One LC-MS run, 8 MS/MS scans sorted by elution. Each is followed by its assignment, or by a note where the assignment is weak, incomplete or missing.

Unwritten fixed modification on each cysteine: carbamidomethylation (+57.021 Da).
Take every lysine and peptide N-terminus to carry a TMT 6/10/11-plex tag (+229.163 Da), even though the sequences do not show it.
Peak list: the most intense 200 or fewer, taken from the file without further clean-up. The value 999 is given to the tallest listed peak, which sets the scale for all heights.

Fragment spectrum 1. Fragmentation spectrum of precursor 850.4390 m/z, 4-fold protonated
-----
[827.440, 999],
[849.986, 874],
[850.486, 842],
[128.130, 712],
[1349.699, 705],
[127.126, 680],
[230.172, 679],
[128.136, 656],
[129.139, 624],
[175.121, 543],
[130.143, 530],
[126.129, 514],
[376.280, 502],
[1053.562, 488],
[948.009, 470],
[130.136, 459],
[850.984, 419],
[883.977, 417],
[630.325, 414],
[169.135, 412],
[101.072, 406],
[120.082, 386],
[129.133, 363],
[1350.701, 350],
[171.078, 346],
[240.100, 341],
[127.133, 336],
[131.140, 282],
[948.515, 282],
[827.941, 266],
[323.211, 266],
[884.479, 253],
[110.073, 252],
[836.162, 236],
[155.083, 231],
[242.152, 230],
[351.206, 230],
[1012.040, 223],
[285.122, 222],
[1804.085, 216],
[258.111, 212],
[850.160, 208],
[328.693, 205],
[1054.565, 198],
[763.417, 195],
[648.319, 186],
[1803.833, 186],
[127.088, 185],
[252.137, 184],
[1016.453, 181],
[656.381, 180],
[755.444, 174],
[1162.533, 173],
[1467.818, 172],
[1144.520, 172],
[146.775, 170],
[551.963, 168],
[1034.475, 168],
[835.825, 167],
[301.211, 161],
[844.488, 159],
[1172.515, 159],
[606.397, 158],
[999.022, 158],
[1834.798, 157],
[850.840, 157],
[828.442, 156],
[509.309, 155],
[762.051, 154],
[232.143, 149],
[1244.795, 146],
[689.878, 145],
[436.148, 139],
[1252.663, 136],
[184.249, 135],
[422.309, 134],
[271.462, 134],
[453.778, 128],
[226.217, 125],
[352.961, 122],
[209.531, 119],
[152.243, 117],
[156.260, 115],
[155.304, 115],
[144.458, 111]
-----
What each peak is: imm. Q 101.072; imm. H 110.073; imm. F 120.082; reporter 126.129; reporter 127.126; reporter 127.133; reporter 128.130; reporter 128.136; reporter 129.133; reporter 129.139; reporter 130.136; reporter 130.143; reporter 131.140; y1 175.121; cleaved tag 230.172; b1 301.211; b4(2+) 328.693; b3 509.309; b12(3+) 551.963; y5 648.319; b4 656.381; b10-NH3(2+) 689.878; b5 755.444; b12(2+) 827.440; b12(2+) M+1 827.941; b12(2+) M+2 828.442; b13(2+) 883.977; b13(2+) M+1 884.479; b14(2+) 948.009; b14(2+) M+1 948.515; b15(2+) 1012.040; y8-H2O 1016.453; y8 1034.475; b16-H2O(2+) 1053.562; y9-H2O 1144.520; y9 1162.533
Peptide matches:
1. AHAFVVQQREEELQQTLQQEQ[+0.9840]NMLDR, probability 45%
2. AHAFVVQQREEELQQTLQQ[+0.9840]EQNMLDR, probability 30%
3. AHAFVVQQREEELQQTLQ[+0.9840]QEQNMLDR, probability 10%
4. something unlisted, probability 15%
Neutral mass: 3397.727 Da

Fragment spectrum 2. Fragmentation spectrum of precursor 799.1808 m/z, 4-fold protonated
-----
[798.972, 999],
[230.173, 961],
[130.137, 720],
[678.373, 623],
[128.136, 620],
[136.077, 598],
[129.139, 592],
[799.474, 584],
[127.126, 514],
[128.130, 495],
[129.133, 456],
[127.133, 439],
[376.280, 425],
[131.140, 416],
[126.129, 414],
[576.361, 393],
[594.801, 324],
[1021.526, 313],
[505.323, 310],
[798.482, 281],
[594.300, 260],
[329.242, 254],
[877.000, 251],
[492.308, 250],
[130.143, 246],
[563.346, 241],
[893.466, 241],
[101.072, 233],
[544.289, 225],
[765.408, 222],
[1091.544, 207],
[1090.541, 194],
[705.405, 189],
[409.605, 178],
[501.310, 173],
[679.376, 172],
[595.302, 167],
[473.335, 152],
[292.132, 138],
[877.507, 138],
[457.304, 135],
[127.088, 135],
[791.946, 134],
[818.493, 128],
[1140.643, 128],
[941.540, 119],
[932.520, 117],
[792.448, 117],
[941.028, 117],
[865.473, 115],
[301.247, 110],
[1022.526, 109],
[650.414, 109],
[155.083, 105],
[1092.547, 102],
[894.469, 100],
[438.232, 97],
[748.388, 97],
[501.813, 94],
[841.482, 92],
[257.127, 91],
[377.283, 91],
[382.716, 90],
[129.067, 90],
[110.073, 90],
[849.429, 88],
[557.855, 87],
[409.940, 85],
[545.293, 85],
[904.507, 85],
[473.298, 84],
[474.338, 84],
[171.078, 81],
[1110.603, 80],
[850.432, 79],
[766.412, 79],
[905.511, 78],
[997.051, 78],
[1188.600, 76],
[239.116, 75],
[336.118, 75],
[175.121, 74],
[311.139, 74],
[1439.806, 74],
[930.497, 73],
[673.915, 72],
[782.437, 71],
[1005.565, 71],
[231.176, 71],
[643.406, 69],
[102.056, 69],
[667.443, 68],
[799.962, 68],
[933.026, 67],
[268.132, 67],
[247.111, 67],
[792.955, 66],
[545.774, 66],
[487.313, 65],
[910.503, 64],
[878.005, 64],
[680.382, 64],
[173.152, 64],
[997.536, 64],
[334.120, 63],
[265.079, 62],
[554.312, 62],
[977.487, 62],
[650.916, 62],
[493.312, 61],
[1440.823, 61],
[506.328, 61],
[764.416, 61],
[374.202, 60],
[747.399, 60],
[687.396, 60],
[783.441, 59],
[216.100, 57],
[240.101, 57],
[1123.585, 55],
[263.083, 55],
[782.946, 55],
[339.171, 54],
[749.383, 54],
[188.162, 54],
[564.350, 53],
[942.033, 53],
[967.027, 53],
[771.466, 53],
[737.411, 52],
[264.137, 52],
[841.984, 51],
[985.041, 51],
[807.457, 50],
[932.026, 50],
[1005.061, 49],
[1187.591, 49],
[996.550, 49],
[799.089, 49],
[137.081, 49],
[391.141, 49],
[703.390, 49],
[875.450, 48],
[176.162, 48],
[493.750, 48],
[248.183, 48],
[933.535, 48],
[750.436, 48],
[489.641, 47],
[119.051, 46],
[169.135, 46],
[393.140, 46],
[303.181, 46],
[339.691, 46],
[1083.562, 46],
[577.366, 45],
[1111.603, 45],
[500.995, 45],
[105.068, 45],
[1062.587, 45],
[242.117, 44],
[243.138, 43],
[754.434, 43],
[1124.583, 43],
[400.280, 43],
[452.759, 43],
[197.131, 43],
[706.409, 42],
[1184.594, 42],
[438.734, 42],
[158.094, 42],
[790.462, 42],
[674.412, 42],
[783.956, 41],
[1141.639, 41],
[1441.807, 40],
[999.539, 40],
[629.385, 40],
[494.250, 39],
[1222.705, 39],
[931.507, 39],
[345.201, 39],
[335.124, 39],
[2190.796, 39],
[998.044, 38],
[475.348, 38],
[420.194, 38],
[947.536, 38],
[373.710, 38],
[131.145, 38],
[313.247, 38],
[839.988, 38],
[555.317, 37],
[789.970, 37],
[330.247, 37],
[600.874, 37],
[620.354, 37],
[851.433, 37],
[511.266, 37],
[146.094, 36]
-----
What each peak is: imm. Q 101.072; imm. E 102.056; reporter 126.129; reporter 127.126; reporter 127.133; reporter 128.130; reporter 128.136; reporter 129.133; reporter 129.139; reporter 130.137; reporter 130.143; reporter 131.140; reporter 131.145; imm. Y 136.077; imm. Y M+1 137.081; internal-SQ 216.100; cleaved tag 230.173; cleaved tag M+1 231.176; internal-EL 243.138; internal-QQ 257.127; internal-QY-CO 264.137; internal-QY 292.132; a1 301.247; b1 329.242; b1 M+1 330.247; y1 376.280; y1 M+1 377.283; internal-QQY 420.194; internal-KD 473.298; y2-H2O 487.313; b2 492.308; b2 M+1 493.312; y2 505.323; y2 M+1 506.328; b3 563.346; b3 M+1 564.350; y3 576.361; y3 M+1 577.366; internal-AVKD 643.406; b4 678.373; b4 M+1 679.376; b4 M+2 680.382; y4-H2O 687.396; y4 705.405; y4 M+1 706.409; a5 737.411; b5-H2O 747.399; b5 765.408; b5 M+1 766.412; y9(2+) 791.946; y9(2+) M+1 792.448; y9(2+) M+2 792.955; y5 818.493; y10(2+) 841.482; y10(2+) M+1 841.984; a6 865.473; b6-H2O 875.450; y11(2+) 877.000; y11(2+) M+1 877.507; y11(2+) M+2 878.005; b6 893.466; b6 M+1 894.469; y12-H2O(2+) 932.026; y12-NH3(2+) 932.520; y12-NH3(2+) M+1 933.026; y12-NH3(2+) M+2 933.535; y12(2+) 941.028; y6 947.536; y13-NH3(2+) 996.550; y13-NH3(2+) M+1 997.051; y13(2+) 1005.061; y13(2+) M+1 1005.565; b7 1021.526; b7 M+1 1022.526; y7 1110.603; y7 M+1 1111.603; b15(2+) 1123.585; b8 1184.594
Peptide matches:
1. VYADSQQYQQAVKDYELEAEK isolated at M+1, probability 98%
Monoisotopic mass: 3191.6595 Da | Neutral mass: 3192.694 Da (M+1 peak) | Residues whose order the peaks leave open: K13-D14

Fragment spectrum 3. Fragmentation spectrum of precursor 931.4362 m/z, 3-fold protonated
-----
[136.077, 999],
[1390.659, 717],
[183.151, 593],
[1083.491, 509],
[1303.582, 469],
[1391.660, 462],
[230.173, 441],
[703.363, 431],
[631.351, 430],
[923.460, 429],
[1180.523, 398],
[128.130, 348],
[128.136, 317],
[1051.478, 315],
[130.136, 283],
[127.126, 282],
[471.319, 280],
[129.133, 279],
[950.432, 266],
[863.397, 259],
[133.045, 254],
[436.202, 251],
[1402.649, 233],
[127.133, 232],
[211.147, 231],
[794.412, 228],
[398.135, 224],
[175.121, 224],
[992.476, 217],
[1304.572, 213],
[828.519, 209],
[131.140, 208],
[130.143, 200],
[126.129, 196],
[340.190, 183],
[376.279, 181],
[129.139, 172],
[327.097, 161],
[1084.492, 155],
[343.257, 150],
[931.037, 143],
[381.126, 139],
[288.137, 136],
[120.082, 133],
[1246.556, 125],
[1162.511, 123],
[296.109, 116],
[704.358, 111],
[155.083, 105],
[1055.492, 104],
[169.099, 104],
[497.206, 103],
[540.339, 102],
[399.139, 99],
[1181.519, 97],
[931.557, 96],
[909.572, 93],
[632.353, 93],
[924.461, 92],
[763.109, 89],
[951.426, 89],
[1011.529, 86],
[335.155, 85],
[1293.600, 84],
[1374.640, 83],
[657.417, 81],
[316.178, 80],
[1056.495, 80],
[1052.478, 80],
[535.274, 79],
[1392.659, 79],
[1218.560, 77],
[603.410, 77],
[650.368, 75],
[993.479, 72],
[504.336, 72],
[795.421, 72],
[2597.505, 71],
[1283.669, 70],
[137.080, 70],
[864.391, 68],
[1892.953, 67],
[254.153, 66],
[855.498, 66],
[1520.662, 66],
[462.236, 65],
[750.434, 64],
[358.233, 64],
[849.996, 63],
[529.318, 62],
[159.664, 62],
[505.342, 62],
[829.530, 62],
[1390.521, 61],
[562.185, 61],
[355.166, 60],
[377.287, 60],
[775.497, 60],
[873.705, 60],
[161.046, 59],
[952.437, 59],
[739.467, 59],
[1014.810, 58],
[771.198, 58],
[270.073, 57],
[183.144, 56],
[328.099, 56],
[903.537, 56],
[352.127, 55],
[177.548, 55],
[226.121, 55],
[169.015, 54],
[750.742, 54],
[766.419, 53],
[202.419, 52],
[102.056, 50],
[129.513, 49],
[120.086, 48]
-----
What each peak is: imm. E 102.056; reporter 126.129; reporter 127.126; reporter 127.133; reporter 128.130; reporter 128.136; reporter 129.133; reporter 129.139; reporter 130.136; reporter 130.143; reporter 131.140; imm. C(cam) 133.045; imm. Y 136.077; imm. Y M+1 137.080; internal-PA 169.099; y1 175.121; internal-PI-CO 183.151; internal-PI 211.147; cleaved tag 230.173; internal-GVP 254.153; y2 335.155; internal-PIE 340.190; b1 343.257; internal-CYG 381.126; y3 436.202; b2 471.319; y4 535.274; b3 631.351; b3 M+1 632.353; y6 703.363; a4 766.419; b4 794.412; b4 M+1 795.421; y7 863.397; b5 923.460; b5 M+1 924.461; y8 950.432; y9 1051.478; y9 M+1 1052.478; a6 1055.492; a6 M+1 1056.495; b6 1083.491; b6 M+1 1084.492; y10-H2O 1162.511; y10 1180.523; y10 M+1 1181.519; a7 1218.560; b7 1246.556; y11 1293.600; b8 1303.582; y12 1390.659; y12 M+1 1391.660; y12 M+2 1392.659; b9 1402.649
Peptide matches:
1. LQCYECYGVPIETSCPAVTCR, probability 99%
Monoisotopic mass: 2791.2641 Da | Neutral mass: 2791.287 Da | Residues whose order the peaks leave open: P16-A17

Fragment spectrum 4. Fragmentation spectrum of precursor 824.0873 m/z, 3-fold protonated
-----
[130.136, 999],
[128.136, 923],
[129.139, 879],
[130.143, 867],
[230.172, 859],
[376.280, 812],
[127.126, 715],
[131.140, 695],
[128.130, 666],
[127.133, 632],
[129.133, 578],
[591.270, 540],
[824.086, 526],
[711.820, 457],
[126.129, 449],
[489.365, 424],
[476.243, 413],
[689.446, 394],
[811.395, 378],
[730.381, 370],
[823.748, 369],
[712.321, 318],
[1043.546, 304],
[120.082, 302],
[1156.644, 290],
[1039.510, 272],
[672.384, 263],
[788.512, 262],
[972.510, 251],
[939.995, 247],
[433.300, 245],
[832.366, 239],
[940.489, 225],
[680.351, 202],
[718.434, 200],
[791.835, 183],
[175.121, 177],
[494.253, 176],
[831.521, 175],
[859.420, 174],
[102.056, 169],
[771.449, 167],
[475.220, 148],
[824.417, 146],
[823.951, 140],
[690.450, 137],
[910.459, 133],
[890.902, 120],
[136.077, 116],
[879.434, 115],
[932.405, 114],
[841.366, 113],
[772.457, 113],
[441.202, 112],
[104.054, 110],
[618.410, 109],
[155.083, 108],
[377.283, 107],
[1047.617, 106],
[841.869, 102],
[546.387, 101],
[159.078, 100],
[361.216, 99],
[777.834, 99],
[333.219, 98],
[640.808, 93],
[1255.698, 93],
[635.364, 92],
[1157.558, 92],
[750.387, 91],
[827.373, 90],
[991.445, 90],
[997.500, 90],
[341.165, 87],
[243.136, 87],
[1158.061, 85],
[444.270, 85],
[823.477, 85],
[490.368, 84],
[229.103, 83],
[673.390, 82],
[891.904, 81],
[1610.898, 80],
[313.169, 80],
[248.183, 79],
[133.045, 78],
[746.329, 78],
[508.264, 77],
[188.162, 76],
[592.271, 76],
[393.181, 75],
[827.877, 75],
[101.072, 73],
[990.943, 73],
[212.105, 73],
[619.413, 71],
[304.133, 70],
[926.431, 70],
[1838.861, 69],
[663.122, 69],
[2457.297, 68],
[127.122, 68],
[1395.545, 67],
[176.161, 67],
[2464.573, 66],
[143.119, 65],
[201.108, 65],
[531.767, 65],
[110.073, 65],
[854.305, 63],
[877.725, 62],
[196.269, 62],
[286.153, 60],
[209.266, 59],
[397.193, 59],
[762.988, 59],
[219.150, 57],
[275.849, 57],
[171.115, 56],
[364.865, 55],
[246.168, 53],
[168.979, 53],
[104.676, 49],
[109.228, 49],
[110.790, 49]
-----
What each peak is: imm. E 102.056; imm. M 104.054; reporter 126.129; reporter 127.122; reporter 127.126; reporter 127.133; reporter 128.130; reporter 128.136; reporter 129.133; reporter 129.139; reporter 130.136; reporter 130.143; reporter 131.140; imm. C(cam) 133.045; cleaved tag 230.172; a1 333.219; b1 361.216; y1 376.280; y1 M+1 377.283; b6(2+) 475.220; b2 476.243; y2 489.365; y2 M+1 490.368; b7(2+) 531.767; b3 591.270; b3 M+1 592.271; y3 618.410; y3 M+1 619.413; y4 689.446; y4 M+1 690.450; b10(2+) 711.820; b10(2+) M+1 712.321; y5 788.512; b11(2+) 791.835; p(3+) 823.748; p(3+) M+1 824.086; p(3+) M+2 824.417; b12-H2O(2+) 832.366; b12(2+) 841.366; b12(2+) M+1 841.869; b13(2+) 890.902; b14(2+) 926.431; b6-NH3 932.405; y14(2+) 939.995; y14(2+) M+1 940.489; b15(2+) 990.943; b15(2+) M+1 991.445; y15(2+) 997.500; y7 1047.617
Peptide matches:
1. MDN[+0.9840]SRDLNMDCVVAEIK isolated at M+1, probability 90%
Monoisotopic mass: 2468.2115 Da | Neutral mass: 2469.240 Da (M+1 peak) | Residues whose order the peaks leave open: S4-D6, N8-D10

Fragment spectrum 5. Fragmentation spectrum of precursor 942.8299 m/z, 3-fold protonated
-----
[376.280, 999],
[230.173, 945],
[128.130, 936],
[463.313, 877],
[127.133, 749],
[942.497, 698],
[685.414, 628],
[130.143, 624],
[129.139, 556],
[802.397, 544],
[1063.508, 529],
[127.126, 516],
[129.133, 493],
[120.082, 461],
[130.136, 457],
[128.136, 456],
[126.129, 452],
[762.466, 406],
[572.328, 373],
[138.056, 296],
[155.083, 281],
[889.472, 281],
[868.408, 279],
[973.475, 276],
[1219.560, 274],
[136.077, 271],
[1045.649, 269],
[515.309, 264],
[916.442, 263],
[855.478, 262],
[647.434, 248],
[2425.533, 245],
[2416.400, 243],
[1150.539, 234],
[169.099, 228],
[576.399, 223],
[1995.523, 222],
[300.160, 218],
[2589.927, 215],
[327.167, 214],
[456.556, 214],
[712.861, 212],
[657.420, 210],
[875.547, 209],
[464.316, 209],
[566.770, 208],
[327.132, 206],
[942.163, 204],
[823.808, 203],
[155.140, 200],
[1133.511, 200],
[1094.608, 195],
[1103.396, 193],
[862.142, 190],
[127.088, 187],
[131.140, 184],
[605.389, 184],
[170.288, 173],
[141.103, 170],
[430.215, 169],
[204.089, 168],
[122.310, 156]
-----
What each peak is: imm. F 120.082; reporter 126.129; reporter 127.126; reporter 127.133; reporter 128.130; reporter 128.136; reporter 129.133; reporter 129.139; reporter 130.136; reporter 130.143; reporter 131.140; cleaved tag 230.173; internal-ALD 300.160; y1 376.280; y2 463.313; y2 M+1 464.316; y3 576.399; y4 647.434; y5 762.466; b5 802.397; y6 875.547; b7 916.442; y8 1045.649; b8 1063.508; b9-NH3 1133.511; b9 1150.539; b10-H2O 1219.560
Peptide matches:
1. QQNSN[+0.9840]GGFSSTQDTVVALDALSK, probability 80%
2. QQN[+0.9840]SNGGFSSTQDTVVALDALSK, probability 15%
Neutral mass: 2825.468 Da

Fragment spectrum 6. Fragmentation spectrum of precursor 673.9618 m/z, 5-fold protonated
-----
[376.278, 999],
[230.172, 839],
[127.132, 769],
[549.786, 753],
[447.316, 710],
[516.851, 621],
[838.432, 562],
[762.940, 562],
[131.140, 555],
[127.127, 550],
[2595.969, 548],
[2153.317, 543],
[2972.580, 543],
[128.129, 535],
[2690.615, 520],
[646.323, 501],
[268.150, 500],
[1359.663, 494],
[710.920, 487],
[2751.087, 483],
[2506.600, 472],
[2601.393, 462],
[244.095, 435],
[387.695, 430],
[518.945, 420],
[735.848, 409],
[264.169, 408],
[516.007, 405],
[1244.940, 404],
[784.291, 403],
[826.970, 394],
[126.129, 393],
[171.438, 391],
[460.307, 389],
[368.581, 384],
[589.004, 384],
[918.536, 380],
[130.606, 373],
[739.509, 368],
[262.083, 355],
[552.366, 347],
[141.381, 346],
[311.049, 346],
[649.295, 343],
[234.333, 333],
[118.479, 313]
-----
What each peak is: reporter 126.129; reporter 127.127; reporter 127.132; reporter 128.129; reporter 131.140; cleaved tag 230.172; y6(3+) 368.581; y1 376.278; y2 447.316; y4(2+) 460.307; y5(2+) 516.851; y6(2+) 552.366; b3 646.323; y9(2+) 710.920
Peptide matches:
1. QCQQLQTAIAEAEQN[+0.9840]GEMALKDAK isolated at M+2, probability 85%
2. something unlisted, probability 15%
Monoisotopic mass: 3362.7419 Da | Neutral mass: 3364.773 Da (M+2 peak) | Residues whose order the peaks leave open: Q1-Q3, Q4-N15, G16-M18, K21-D22

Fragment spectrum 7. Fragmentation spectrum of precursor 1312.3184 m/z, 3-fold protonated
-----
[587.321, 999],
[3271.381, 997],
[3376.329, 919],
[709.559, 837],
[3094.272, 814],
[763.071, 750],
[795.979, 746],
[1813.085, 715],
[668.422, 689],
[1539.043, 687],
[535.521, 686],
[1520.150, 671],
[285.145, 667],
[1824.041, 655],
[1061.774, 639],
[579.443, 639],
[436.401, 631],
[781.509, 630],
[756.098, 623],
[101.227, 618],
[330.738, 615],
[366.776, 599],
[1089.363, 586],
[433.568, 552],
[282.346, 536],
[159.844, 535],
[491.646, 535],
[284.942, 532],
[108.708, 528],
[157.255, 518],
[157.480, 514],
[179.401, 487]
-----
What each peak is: y5 587.321; b4 668.422; b5 781.509
Peptide matches:
1. VPELLGPEDQLVLGPDQPEDEVGESSEEEPVESR isolated at M+2, probability 60%
2. ESVHGQRSRPQGPFQDSSRQPQAGQGQPSQSGSGR, probability 10%
3. something unlisted, probability 30%
Neutral mass: 3933.933 Da (M+2 peak)

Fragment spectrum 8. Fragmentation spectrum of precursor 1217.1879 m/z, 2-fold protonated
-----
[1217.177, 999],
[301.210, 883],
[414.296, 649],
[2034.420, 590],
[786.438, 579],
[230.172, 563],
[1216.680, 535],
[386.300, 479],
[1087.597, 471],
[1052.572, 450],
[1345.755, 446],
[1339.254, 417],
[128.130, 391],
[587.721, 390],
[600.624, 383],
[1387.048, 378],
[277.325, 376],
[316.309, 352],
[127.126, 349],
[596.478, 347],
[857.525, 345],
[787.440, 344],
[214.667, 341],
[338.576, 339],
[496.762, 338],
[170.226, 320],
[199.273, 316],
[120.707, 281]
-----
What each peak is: reporter 127.126; reporter 128.130; cleaved tag 230.172; b1 301.210; a2 386.300; b2 414.296; b5 786.438; b5 M+1 787.440; y10 1052.572; b8 1087.597; p(2+) 1216.680; p(2+) M+1 1217.177; y13 1345.755
Peptide matches:
1. AIWGESLTPPVLTSFTTGGLR isolated at M+1, probability 90%
Monoisotopic mass: 2431.3314 Da | Neutral mass: 2432.361 Da (M+1 peak) | Residues whose order the peaks leave open: W3-E5, S6-T8, P9-V11, L12-R21

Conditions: Topical application of a cactus (Notocactus ottonis) cell extract, minoxidil (positive control) or vehicle was tested for hair growth in mice. Back skin was sampled at 1, 2 and 3 weeks for TMT-based proteomics. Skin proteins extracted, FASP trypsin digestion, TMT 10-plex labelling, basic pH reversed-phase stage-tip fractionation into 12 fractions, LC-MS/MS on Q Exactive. Sample conditions: organism: Mus musculus; material: skin; treatment: vehicle (propylene glycol, ethanol, water); time: 1 week; fraction: 4. Digestion was done with trypsin. How were the spectra acquired? On Q Exactive, using HCD.